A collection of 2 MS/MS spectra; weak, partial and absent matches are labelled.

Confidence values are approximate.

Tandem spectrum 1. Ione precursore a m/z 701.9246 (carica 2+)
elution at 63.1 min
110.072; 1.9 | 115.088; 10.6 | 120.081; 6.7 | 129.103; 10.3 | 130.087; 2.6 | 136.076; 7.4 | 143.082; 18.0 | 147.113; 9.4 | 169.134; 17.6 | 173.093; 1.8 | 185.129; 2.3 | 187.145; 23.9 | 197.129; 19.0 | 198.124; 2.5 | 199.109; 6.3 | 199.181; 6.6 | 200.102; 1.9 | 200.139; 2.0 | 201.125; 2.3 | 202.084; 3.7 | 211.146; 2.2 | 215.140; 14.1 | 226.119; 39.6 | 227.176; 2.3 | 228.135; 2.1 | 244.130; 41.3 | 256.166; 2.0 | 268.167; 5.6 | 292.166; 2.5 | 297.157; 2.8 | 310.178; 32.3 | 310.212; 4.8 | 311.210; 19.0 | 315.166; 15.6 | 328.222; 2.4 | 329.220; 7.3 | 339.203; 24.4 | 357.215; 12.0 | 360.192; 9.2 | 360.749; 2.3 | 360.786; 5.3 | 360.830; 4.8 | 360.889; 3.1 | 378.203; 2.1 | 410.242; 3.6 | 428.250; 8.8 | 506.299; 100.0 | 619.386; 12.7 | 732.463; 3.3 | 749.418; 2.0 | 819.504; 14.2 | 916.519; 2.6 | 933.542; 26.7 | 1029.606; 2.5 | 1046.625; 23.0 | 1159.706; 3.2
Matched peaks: a2+ (115.088); y1-H2O+ (129.103); y1-NH3+ (130.087); Y immonium (136.076); b2+ (143.082); y1+ (147.113); internal PV-CO (169.134); internal AT (173.093); internal TI-CO (187.145); internal PV (197.129); internal IL-CO (199.181); internal LN-CO (200.139); internal SL (201.125); internal NS (202.084); internal LP (211.146); internal TI (215.140); b3-H2O+ (226.119); internal IL (227.176); internal LN (228.135); b3+ (244.130); y2-H2O+ (292.166); internal LNS-H2O (297.157); y2+ (310.178); internal LPV (310.212); internal LNS (315.166); internal TIL (328.222); a4+ (329.220); b4-H2O+ (339.203); b4+ (357.215); internal PVY (360.192); internal ILNS (428.250); y4+ (506.299); y5+ (619.386); y6+ (732.463); y7+ (819.504); y8-NH3+ (916.519); y8+ (933.542); y9-NH3+ (1029.606); y9+ (1046.625); y10+ (1159.706)
Peptide: AATILNSLLPVYK (75%)

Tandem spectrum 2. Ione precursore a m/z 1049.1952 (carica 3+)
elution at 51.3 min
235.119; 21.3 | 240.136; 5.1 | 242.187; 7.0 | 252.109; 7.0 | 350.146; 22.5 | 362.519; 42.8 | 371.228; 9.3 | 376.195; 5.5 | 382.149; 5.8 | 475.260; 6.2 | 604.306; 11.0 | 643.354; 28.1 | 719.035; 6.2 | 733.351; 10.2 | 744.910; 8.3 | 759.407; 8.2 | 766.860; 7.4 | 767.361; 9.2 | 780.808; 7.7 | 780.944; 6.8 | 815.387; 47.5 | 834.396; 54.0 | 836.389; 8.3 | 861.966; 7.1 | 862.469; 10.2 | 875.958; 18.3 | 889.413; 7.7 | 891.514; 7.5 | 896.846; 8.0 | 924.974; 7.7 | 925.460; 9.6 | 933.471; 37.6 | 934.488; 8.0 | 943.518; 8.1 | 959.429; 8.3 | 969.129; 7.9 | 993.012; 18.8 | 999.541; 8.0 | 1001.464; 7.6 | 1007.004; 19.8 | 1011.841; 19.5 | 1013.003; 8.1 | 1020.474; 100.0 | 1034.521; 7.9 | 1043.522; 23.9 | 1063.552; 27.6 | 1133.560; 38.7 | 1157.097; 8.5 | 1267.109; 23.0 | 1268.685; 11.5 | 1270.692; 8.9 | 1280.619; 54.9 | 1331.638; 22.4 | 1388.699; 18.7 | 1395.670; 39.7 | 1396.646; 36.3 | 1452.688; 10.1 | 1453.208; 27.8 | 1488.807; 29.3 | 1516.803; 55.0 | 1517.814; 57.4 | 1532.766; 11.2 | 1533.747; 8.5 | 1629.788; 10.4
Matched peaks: internal PH (235.119); b2+ (242.187); internal PHD (350.146); b3+ (371.228); y3+ (376.195); y4+ (475.260); y5+ (604.306); y6+ (733.351); y12++ (766.860); y12++ M+1 (767.361); y13++ (815.387); y7+ (834.396); b15++ (875.958); b16-NH3++ (924.974); b16++ (933.471); b8+ (943.518); b17++ (1007.004); y8+ (1020.474); parent-NH3+++ (1043.522); b18++ (1063.552); y9+ (1133.560); y21++ (1267.109); b11+ (1268.685); y10+ (1280.619); y22++ (1331.638); y11+ (1395.670); y24++ (1452.688); a13+ (1488.807); b13+ (1516.803); b13+ M+1 (1517.814); y13+ (1629.788)
Peptide: IKELESSRPVETFPHDFLWTEEVNSR (75%)

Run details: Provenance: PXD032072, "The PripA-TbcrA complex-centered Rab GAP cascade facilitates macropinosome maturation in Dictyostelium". Source species: Dictyostelium discoideum. The study identifies the PripA-TbcrA complex acting as a Rab GAP cascade during macropinosome maturation in Dictyostelium. Proteins bound to PripA-GFP were pulled down with anti-GFP beads, separated by SDS-PAGE, and each lane was cut into three slices for LC-MS/MS. Protein digestion was performed with trypsin. Fragmentation by HCD; spectra measured on Q Exactive.